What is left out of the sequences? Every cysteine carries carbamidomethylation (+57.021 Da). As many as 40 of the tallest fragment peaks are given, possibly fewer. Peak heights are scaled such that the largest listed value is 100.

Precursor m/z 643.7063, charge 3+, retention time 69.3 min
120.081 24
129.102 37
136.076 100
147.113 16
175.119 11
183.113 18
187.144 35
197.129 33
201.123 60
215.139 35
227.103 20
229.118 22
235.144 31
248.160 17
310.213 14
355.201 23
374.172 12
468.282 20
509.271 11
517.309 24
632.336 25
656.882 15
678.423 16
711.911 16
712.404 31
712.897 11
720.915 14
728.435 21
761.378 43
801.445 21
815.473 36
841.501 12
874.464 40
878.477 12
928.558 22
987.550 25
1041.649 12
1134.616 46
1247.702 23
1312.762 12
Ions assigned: y1 175.119, y4 517.309, y5 632.336, y6 761.378, y7 874.464, y8 987.550, y9 1134.616, y10 1247.702, y13 2+ 801.445, b2 215.139, b2-H2O 197.129, b3-H2O 310.213, a2 187.144, int(IPEK) 468.282, int(PEKIFL) 728.435, immonium F 120.081
Rank 1: ITIPEKIFLLEDLQTR, probability 99%
PTMs: none
Molecular formula: C89H149N21O26
Theoretical neutral mass: 1928.0983 Da
Precursor mass error: -0.6 ppm
Share of listed intensity explained: 43%
Bonds covered: 10 of 15
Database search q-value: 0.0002

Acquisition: Recorded for this sample: organism: Metallosphaera javensis; material: whole cells; treatment: none (host monoculture). The proteins had been digested by trypsin. Setup: Orbitrap Exploris 480, HCD.